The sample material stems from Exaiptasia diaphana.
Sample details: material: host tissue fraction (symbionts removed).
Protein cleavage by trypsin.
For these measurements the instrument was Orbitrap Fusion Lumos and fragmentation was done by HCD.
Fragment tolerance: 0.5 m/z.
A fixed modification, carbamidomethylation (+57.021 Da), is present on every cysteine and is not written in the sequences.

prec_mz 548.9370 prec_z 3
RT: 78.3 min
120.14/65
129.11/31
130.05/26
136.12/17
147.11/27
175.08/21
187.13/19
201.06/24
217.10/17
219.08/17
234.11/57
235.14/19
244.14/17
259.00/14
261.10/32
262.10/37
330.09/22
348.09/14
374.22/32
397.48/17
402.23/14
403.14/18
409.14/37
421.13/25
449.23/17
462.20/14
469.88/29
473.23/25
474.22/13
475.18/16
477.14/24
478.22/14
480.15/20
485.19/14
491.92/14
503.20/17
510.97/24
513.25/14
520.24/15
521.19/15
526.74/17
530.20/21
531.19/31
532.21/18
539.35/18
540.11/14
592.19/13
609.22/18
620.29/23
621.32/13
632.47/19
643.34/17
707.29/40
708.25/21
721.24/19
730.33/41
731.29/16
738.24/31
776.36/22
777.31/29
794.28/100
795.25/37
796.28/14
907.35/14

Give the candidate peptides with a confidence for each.
NFFAEEISSM[+15.9949]VLNK - almost certain

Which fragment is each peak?
147.11 y1 | 261.10 y2 | 374.22 y3 | 473.23 y4 | 620.29 y5 | 707.29 y6 | 794.28 y7 | 907.35 y8 | 262.10 b2 | 409.14 b3 | 480.15 b4 | 609.22 b5 | 738.24 b6 | 469.88 b8^2+ | 513.25 b9^2+ | 129.11 y1-H2O | 462.20 b4-H2O | 592.19 b5-NH3 | 721.24 b6-NH3 | 234.11 a2 | 244.14 b2-H2O or y2-NH3 | 120.14 F immonium | 708.25 y6 isotope | 795.25 y7 isotope